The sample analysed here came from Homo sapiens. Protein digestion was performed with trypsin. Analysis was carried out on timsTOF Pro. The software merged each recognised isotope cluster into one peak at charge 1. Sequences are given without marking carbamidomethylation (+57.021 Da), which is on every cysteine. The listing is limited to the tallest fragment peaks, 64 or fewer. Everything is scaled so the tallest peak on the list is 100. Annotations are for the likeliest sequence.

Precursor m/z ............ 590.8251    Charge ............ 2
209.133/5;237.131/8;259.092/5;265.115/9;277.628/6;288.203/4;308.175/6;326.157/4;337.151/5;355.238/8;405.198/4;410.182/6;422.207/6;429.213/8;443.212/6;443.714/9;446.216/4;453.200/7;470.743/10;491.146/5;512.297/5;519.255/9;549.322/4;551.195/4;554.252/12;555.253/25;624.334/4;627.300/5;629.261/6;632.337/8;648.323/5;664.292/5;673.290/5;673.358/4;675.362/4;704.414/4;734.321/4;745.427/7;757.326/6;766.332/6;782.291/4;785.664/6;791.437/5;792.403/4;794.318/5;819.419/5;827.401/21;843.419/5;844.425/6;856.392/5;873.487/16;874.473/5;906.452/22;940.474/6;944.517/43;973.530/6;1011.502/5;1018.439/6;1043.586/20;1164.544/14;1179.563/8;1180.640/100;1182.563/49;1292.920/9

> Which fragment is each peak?
519.255	y4
632.337	y5 +L
745.427	y6 +I
873.487	y7 +Q
944.517	y8 +A
1043.586	y9 +V
237.131	b2 +HV
308.175	b3 +A
549.322	b5 +QI
791.437	b7 +LE
355.238	internal QIL

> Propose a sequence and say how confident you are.
1) HVAQILESQR (prob. 99%)